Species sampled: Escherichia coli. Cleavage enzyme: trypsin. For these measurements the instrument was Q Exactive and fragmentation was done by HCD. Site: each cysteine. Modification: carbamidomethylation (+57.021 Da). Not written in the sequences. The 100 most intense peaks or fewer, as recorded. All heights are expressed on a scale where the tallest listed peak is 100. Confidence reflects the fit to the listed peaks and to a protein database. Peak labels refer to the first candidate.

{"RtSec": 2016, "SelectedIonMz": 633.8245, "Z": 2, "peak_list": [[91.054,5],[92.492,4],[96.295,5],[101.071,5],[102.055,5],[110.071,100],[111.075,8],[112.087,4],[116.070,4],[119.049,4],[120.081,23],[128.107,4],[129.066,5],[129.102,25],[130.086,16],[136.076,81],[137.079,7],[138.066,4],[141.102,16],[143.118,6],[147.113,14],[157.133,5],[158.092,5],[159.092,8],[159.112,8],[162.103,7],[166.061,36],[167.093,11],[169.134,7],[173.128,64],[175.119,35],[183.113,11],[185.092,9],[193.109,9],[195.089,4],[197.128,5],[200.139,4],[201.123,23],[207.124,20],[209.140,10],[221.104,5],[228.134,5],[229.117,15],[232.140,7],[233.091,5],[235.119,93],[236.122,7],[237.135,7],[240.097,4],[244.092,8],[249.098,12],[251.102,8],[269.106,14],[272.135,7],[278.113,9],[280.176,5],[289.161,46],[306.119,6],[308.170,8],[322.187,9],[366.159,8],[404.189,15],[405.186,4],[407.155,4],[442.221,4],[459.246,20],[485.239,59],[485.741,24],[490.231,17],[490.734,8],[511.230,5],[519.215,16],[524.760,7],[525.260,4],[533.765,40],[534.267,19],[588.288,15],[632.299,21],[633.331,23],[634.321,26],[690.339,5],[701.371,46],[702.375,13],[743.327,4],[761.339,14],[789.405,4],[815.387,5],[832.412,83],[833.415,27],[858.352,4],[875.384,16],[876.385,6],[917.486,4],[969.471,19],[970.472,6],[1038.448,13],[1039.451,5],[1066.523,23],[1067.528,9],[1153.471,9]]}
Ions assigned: 110.071 [imm H], 235.119 [internal-PH], 832.412 [y6], 173.128 [a2], 485.239 [y7++], 701.371 [y5], 533.765 [y8++], 175.119 [y1], 833.415 [y6 13C], 485.741 [y7++ 13C], 1066.523 [y8], 120.081 [imm F], 201.123 [b2], 207.124 [internal-PH-CO], 459.246 [y3], 969.471 [y7], 534.267 [y8++ 13C], 588.288 [y4], 269.106 [internal-HM], 702.375 [y5 13C], 183.113 [b2-H2O], 1067.528 [y8 13C], 322.187 [y2], 366.159 [internal-PHM], 111.075 [imm H 13C], 236.122 [internal-PH 13C], 524.760 [y8-H2O++], 970.472 [y7 13C], 815.387 [y6-NH3], 158.092 [y1-NH3], 102.055 [imm E], 511.230 [internal-HMLE], 525.260 [y8-H2O++ 13C], 442.221 [y3-NH3], 112.087 [imm R-NH3]
Call: SIPHMLEHFR
Estimated confidence: 99%
Runners-up: n/a
Elemental formula: C57H87N17O14S; Mass error: +0.4 ppm; Share of listed intensity explained: 55%; Bonds covered: 8 of 9; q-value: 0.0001; Protein's organism: Escherichia coli; Precursor neutral mass: 1265.634 Da; Stretches of unproven order: S1-I2
Probable co-eluting peptide: IDYNEIDDNR, charge 2, m/z 633.78; its peaks: 229.117 [b2], 289.161 [y2], 404.189 [y3], 519.215 [y4], 632.299 [y5], 761.339 [y6], 875.384 [y7], 1038.448 [y8], 1153.471 [y9]